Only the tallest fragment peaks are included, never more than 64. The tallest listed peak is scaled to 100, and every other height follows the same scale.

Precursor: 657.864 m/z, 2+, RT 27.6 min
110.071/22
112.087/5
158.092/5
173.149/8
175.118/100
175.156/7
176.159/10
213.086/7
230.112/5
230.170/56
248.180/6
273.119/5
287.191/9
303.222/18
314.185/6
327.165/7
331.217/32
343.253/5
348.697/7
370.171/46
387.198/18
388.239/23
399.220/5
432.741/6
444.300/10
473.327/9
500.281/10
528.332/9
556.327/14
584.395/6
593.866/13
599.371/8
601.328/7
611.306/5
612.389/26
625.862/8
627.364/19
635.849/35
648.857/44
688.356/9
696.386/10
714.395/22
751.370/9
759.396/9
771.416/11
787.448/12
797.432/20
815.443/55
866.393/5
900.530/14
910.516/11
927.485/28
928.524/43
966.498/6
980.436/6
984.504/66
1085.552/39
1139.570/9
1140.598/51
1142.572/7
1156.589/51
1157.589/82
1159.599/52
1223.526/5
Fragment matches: 175.118 is y1 +R, 387.198 is y3 +PD, 500.281 is y4 +L, 601.328 is y5 +T, 688.356 is y6 +S, 759.396 is y7 +A, 927.485 is y9 +PA, 984.504 is y10 +G, 331.217 is b1 +[TMT6plex]-T, 388.239 is b2 +G, 556.327 is b4 +PA, 627.364 is b5 +A, 714.395 is b6 +S, 815.443 is b7 +T, 928.524 is b8 +L, 1140.598 is b10 +PD, 158.092 is y1-NH3, 273.119 is y2-NH3, 370.171 is y3-NH3, 966.498 is y10-H2O, 696.386 is b6-H2O, 797.432 is b7-H2O, 910.516 is b8-H2O, 303.222 is a1, 528.332 is a4, 599.371 is a5, 787.448 is a7, 900.530 is a8, 648.857 is prec-H2O 2+, 213.086 is PD internal, 230.112 is AAS internal, 327.165 is PAAS internal, 399.220 is STLP internal, 112.087 is R-NH3 immonium, 230.170 is whole tag
Peptide call: [TMT6plex]-TGPAASTLPDR (0.99)
Mods: a TMT 6/10/11-plex tag on the N-terminus
Chemical formula: C53[13C]4H96N15[15N]O19
Monoisotopic mass: 1313.7142 Da
Share of listed intensity explained: 63%
Bond coverage: 8 of 10
Protein: Protein disulfide-isomerase (P4HB, A0ABI7YP54)
Residues the ladder does not order: P3-A4, P9-D10

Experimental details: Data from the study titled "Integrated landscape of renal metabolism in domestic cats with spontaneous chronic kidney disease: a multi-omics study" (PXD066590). Sampled organism(s): Felis catus. The sample: material: kidney cortex. Digest: trypsin. Acquisition was done on Orbitrap Fusion Lumos.